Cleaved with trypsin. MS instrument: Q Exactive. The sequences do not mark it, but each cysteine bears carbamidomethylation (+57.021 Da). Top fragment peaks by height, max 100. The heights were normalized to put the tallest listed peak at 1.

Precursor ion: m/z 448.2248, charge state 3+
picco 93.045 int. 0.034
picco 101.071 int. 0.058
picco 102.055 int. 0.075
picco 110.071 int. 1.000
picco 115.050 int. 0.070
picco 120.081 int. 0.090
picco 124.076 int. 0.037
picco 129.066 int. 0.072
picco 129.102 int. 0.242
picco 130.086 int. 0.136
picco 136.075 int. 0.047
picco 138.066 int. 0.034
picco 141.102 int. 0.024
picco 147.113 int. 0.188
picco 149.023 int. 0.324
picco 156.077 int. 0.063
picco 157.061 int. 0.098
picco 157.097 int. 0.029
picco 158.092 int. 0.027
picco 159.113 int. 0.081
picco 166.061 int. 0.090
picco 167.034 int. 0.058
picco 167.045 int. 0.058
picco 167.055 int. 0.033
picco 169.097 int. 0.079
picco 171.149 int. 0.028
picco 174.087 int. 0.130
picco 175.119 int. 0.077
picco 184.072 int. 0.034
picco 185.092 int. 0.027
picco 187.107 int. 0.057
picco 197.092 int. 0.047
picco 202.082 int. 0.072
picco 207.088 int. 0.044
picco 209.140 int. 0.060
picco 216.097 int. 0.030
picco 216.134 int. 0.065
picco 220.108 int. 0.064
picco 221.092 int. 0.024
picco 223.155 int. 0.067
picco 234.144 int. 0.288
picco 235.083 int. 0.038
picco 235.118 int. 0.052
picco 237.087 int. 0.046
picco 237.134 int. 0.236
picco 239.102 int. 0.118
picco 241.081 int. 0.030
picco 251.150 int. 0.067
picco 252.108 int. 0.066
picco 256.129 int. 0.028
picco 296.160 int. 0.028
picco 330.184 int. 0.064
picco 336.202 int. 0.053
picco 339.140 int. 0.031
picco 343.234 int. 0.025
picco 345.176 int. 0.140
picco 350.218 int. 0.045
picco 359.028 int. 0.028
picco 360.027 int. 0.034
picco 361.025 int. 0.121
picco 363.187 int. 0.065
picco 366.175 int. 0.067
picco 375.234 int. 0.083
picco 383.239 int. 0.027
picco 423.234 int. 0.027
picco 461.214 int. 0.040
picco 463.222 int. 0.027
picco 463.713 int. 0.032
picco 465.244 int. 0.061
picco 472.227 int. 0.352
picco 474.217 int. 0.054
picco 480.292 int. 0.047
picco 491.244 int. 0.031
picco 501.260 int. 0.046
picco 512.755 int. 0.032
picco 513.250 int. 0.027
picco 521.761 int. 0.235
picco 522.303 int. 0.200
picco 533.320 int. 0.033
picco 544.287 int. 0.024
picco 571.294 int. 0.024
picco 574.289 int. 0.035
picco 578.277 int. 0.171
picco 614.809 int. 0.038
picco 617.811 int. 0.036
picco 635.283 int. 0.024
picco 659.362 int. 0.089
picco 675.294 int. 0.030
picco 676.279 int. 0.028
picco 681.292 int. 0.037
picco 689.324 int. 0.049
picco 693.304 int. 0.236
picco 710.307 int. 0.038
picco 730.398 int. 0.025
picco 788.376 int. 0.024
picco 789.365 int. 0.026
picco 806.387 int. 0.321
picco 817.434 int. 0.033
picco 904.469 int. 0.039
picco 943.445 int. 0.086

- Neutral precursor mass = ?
  1341.653 Da, i.e. (m/z − 1.00728) × 3.

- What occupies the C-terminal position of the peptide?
  Lysine, K.

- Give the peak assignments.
  101.07 → immonium Q
102.06 → immonium E
110.07 → immonium H
129.10 → y1-H2O
130.09 → y1-NH3
147.11 → y1
159.11 → int SV-CO
169.10 → int SV-H2O
174.09 → a2
184.07 → b2-H2O
187.11 → int SV
202.08 → b2
209.14 → int VH-CO
216.10 → int SQ
216.13 → y2-H2O
223.16 → int HL-CO
234.14 → y2
237.13 → int VH
251.15 → int HL
336.20 → int VVH
345.18 → y3-H2O
350.22 → int VHL
363.19 → y3
366.18 → int HLD
423.23 → int SVVH
463.22 → y8-H2O++
463.71 → y8-NH3++
465.24 → int VHLD
472.23 → y8++
474.22 → y4-NH3
491.24 → y4
512.76 → y9-H2O++
513.25 → y9-NH3++
521.76 → y9++
571.29 → y10++
578.28 → y5
614.81 → y11++
675.29 → y6-H2O
676.28 → y6-NH3
693.30 → y6
788.38 → y7-H2O
789.37 → y7-NH3
806.39 → y7
943.45 → y8

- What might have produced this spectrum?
  NSVVHLDSQESK (confidence 99%)

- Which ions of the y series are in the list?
  y1, y2, y3, y4, y5, y6, y7, y8, y9, y10 and y11.